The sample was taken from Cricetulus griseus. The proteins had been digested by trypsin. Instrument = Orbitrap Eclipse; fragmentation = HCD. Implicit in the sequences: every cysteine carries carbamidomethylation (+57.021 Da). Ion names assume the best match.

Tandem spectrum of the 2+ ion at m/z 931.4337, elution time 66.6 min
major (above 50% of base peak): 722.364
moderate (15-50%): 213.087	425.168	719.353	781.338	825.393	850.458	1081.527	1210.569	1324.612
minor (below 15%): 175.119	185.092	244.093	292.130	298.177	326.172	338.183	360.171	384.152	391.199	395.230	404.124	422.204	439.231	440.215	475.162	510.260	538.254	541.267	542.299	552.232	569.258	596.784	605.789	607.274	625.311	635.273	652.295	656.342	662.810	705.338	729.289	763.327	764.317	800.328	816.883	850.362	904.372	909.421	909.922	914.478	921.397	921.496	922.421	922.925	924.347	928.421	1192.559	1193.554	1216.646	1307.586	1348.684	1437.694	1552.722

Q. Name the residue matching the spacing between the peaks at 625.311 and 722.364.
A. Difference 97.053, in line with proline (P) (residue mass 97.053).

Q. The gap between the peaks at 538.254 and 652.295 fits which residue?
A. The gap equals 114.041 and corresponds to asparagine (N), which has a residue mass of 114.043.

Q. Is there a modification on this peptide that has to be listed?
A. Yes, as follows: cyclisation to pyroglutamate on the N-terminus.

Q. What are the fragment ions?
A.
  175.119 y1
  185.092 a2
  213.087 b2
  244.093 int. NE
  292.130 b3-H2O
  326.172 int. PDL
  338.183 y2
  360.171 int. CAK
  404.124 int. NEC
  422.204 y3-NH3
  425.168 b4
  439.231 y3
  440.215 int. PDLN
  475.162 int. NECA
  510.260 a5
  538.254 b5
  541.267 y8²⁺
  569.258 int. PDLNE
  596.784 y9-H2O²⁺
  605.789 y9²⁺
  625.311 y4
  635.273 b6-NH3
  652.295 b6
  662.810 y10²⁺
  705.338 y5-NH3
  719.353 y11²⁺
  722.364 y5
  729.289 int. PDLNEC
  763.327 b7-H2O
  764.317 b7-NH3
  781.338 b7
  816.883 y13-NH3²⁺
  825.393 y13²⁺
  850.458 y6
  921.496 y7
  922.421 p-H2O²⁺
  922.925 p-NH3²⁺
  924.347 b8-NH3
  1081.527 y8
  1192.559 y9-H2O
  1193.554 y9-NH3
  1210.569 y9
  1307.586 y10-NH3
  1324.612 y10
  1437.694 y11
  1552.722 y12

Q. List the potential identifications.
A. [Gln->pyro-Glu]-QTPDLNECAKPWTYR
Posterior probability: 0.99

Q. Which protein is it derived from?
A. Myb-binding protein 1A isoform X3 (Mybbp1a, A0A9J7GDD4), residues 529 to 543; the same sequence is also encoded elsewhere (other genes: 1).

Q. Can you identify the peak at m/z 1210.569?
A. m/z 1210.569 is assigned as y9, that is, the last 9 residues (ECAKPWTYR), charge 1+.